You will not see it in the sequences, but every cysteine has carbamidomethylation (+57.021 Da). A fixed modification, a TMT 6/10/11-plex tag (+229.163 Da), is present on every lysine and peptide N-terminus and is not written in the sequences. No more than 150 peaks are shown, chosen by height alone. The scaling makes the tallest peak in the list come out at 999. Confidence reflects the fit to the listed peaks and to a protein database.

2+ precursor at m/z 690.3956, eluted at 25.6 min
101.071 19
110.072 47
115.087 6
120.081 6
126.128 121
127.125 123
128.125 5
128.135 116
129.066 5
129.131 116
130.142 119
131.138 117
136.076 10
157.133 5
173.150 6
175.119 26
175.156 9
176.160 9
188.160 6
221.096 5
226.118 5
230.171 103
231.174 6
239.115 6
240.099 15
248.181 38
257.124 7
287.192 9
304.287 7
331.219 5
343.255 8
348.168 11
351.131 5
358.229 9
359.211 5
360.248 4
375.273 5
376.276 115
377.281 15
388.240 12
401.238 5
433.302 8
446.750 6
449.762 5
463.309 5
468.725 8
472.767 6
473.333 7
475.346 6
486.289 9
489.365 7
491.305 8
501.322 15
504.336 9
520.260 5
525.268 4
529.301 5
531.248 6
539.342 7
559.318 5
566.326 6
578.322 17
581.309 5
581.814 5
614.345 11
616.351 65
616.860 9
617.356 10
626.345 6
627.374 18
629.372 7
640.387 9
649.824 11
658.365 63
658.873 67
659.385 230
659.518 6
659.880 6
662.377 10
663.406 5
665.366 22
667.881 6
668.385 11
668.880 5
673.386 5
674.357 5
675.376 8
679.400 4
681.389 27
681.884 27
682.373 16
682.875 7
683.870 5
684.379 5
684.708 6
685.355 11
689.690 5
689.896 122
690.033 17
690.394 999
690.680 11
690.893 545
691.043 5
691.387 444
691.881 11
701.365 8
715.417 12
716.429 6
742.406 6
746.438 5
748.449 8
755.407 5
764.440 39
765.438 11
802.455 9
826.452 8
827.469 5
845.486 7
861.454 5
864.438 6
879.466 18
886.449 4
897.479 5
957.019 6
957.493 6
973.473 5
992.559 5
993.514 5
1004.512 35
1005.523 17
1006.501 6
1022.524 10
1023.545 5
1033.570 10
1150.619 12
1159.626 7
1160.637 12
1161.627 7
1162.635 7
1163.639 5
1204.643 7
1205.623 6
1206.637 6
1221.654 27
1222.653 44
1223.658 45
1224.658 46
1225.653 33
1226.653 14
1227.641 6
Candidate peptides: {"GTIDVSSDK": "confident, 99%"}
PTMs: only the fixed ones; Error: +4.1 ppm; Share of listed intensity explained: 59%; Backbone bonds with an ion: 8 of 8; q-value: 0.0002; Protein: Leucine-rich repeat-containing protein 41 (Lrrc41, Q5M9H1); Position in protein: 139-147; Protein's organism: Rattus norvegicus
Explained peaks: 126.128 [reporter ion], 127.125 [reporter ion], 128.125 [reporter ion], 128.135 [reporter ion], 129.131 [reporter ion], 130.142 [reporter ion], 131.138 [reporter ion], 230.171 [cleaved tag], 231.174 [cleaved tag isotope], 287.192 [b1], 360.248 [a2], 376.276 [y1], 377.281 [y1 isotope], 388.240 [b2], 473.333 [a3], 491.305 [y2], 501.322 [b3], 616.351 [b4], 617.356 [b4 isotope], 665.366 [y4], 681.389 [parent-H2O^2], 681.884 [parent-NH3^2], 690.394 [parent^2], 690.893 [parent^2 isotope], 715.417 [b5], 746.438 [y5-H2O], 764.440 [y5], 765.438 [y5 isotope], 802.455 [b6], 861.454 [y6-H2O], 879.466 [y6], 992.559 [y7], 1004.512 [b8], 1005.523 [b8 isotope]

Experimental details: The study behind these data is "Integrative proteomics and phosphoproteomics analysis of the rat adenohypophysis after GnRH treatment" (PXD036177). The analysed material came from Rattus norvegicus. The sample: material: adenohypophysis; multiplexed conditions: negative control and GnRH (gonadorelin) treated. Digestion protease: trypsin. Mass spectrometer Q Exactive HF, fragmentation HCD.